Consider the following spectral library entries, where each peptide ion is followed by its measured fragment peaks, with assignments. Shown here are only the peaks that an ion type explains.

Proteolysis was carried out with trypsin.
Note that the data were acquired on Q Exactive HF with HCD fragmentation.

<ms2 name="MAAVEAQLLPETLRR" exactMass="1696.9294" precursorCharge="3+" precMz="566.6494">
<moz>143.118 171.113 175.090 175.119 200.103 201.123 203.084 229.118 246.123 274.121 300.155 329.146 371.191 386.231 442.770 499.317 554.833 563.342 598.859 654.377 663.380 712.913 748.433 754.422 771.443 783.952 884.530</moz>
<relInt>301 436 644 460 75 344 551 248 195 473 107 107 77 184 88 128 80 105 589 130 842 469 1000 258 328 703 86</relInt>
<ann>"int. AV-CO" "int. AV" "a2" "y1" "int. AQ" "int. VE-CO" "b2" "int. VE" "a3" "b3" "int. AVE" "int. EAQ" "int. AAVE" "y6++" "y7++" "y8++" "y9-NH3++" "y9++" "y10++" "y11-H2O++" "y11++" "y12++" "y13++" "y6-NH3" "y6" "y14++" "y7"</ann>
</ms2>
Conf.: almost certain